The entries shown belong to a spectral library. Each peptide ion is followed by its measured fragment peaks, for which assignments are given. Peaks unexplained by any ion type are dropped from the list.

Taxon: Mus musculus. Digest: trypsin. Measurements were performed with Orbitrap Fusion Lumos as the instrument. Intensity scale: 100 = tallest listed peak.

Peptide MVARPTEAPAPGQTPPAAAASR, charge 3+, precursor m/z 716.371
m/z 101.072: 11 <Imm-Q>
m/z 141.103: 10 <internal-AP-CO>
m/z 155.082: 8 <internal-PG>
m/z 158.094: 6 <y1-NH3>
m/z 169.098: 7 <internal-AP>
m/z 175.119: 10 <y1>
m/z 203.123: 10 <a2>
m/z 283.143: 31 <internal-PGQ>
m/z 322.181: 9 <y7++>
m/z 370.708: 16 <y8++>
m/z 428.721: 6 <b8++>
m/z 458.256: 10 <b4>
m/z 475.267: 12 <y5>
m/z 546.305: 11 <y6>
m/z 643.355: 47 <y7>
m/z 723.386: 12 <y8-NH3>
m/z 740.407: 100 <y8>
m/z 785.404: 21 <b7>
m/z 828.442: 19 <a8>
m/z 841.456: 18 <y9>
m/z 856.436: 29 <b8>
m/z 953.495: 10 <b9>
m/z 996.538: 69 <a10>
m/z 1024.534: 34 <b10>
m/z 1123.590: 11 <y12>
Probability correct: 0.90

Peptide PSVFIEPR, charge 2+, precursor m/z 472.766
m/z 157.098: 32 <a2>
m/z 167.082: 45 <b2-H2O>
m/z 175.120: 19 <y1>
m/z 185.093: 37 <b2>
m/z 255.148: 49 <y2-NH3>
m/z 266.151: 19 <b3-H2O>
m/z 272.172: 100 <y2>
m/z 514.302: 17 <y4>
m/z 661.369: 41 <y5>
m/z 760.438: 26 <y6>
m/z 847.478: 74 <y7>
Probability correct: 0.99

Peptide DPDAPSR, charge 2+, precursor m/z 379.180
m/z 175.119: 44 <y1>
m/z 185.093: 71 <a2>
m/z 213.087: 49 <b2>
m/z 262.153: 14 <y2>
m/z 321.665: 9 <y6++>
m/z 328.115: 23 <b3>
m/z 342.179: 33 <y3-NH3>
m/z 359.204: 62 <y3>
m/z 430.243: 100 <y4>
m/z 545.268: 70 <y5>
Probability correct: 0.99